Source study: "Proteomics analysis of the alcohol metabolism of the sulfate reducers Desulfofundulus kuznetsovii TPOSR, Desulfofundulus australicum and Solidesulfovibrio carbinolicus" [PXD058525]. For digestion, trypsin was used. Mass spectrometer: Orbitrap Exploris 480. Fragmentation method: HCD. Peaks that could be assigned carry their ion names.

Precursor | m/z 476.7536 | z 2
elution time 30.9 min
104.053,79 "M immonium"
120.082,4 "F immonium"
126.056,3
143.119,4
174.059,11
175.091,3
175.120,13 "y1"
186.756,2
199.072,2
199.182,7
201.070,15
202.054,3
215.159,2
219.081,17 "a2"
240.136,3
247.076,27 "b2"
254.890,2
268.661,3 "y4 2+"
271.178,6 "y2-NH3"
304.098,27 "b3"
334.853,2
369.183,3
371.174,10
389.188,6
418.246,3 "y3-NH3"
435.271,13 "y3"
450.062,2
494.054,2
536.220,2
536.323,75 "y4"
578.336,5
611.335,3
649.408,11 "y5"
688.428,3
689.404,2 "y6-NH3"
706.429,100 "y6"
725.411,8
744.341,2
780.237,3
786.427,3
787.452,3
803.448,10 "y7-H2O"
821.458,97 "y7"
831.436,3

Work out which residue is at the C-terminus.
The residue is arginine (R).

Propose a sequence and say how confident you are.
MDGLTFLR, probability 0.99

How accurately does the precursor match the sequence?
That is an error of +8.2 ppm, since the calculated m/z is 476.7497.